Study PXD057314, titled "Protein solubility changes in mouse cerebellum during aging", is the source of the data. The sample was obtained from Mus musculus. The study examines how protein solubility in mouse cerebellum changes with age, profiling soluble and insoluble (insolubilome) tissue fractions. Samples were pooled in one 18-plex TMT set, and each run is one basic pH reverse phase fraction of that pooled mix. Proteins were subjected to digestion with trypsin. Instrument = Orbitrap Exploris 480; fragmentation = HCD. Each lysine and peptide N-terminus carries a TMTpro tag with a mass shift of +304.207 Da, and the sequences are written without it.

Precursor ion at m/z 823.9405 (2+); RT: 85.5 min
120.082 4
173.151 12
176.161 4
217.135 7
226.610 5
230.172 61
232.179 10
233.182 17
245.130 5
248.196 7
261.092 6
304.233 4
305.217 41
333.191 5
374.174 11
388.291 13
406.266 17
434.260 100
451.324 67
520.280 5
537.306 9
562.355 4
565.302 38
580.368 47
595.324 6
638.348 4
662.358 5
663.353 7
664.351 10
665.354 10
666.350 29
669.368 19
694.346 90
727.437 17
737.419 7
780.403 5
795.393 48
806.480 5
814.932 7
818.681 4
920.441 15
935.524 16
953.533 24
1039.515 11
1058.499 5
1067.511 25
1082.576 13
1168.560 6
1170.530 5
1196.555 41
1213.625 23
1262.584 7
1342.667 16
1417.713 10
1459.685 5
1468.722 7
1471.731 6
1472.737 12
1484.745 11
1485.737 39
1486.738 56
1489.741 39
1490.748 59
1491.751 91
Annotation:
451.32 y1 +K
580.37 y2 +E
727.44 y3 +F
953.53 y5 +EP
1082.58 y6 +E
1213.63 y7 +M
434.26 b1 +E
565.30 b2 +M
694.35 b3 +E
920.44 b5 +EP
1067.51 b6 +F
1196.56 b7 +E
562.36 y2-H2O
806.48 y4-H2O
935.52 y5-H2O
406.27 a1
537.31 a2
666.35 a3
1039.52 a6
1168.56 a7
814.93 precursor-H2O^2+
217.14 internal PF-CO
245.13 internal PF
261.09 internal ME
374.17 internal EPF
120.08 immonium F
305.22 tag ion
Peptide call: EMEEPFEK, high
PTMs: only the fixed ones
Molecular formula: C61[13C]14H117N11[15N]4O23S
Monoisotopic mass: 1645.8519 Da
Precursor error: +8.9 ppm
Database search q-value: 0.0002
Taxon: Mus musculus
Order not shown by the fragments: E4-P5